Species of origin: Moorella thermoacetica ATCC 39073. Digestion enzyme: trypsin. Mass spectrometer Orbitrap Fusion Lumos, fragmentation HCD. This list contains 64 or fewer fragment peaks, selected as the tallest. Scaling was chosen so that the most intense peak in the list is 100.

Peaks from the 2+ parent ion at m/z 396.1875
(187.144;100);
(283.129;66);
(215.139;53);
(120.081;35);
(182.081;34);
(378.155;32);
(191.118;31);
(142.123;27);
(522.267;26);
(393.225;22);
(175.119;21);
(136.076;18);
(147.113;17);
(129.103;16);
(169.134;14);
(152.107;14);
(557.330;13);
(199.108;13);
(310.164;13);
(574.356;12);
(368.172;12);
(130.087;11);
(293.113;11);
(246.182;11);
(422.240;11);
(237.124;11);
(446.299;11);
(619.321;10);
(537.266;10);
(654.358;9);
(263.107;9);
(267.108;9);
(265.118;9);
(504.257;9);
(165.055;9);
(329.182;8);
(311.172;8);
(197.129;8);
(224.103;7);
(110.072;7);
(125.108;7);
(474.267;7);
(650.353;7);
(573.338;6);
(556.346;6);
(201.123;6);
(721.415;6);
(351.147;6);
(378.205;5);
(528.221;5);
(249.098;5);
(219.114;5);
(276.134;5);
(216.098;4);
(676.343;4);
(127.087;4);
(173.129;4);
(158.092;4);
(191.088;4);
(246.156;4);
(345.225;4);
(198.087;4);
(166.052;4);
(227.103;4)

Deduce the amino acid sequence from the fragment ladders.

The neutral mass is 790.360 Da for the 2+ precursor at m/z 396.1875.

The y series is read from the C-terminus and starts from water plus a proton (19.018):
y1 175.119: +156.101 = R
y2 246.156: +71.037 = A
y3 393.225: +147.069 = F
y4 522.267: +129.042 = E
y5 619.321: +97.054 = P
y6 676.343: +57.022 = G
Taking the last y ion from MH+ leaves 115.02 = D

The matched sequence, DGPEFAR, has a theoretical mass of 790.361 Da.

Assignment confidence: 99%
Fragment annotation:
  175.119 y(1)
  246.156 y(2)
  393.225 y(3)
  522.267 y(4)
  619.321 y(5)
  310.164 y(5)^2
  676.343 y(6)
  158.092 y(1)-NH3
  504.257 y(4)-H2O
  120.081 immonium F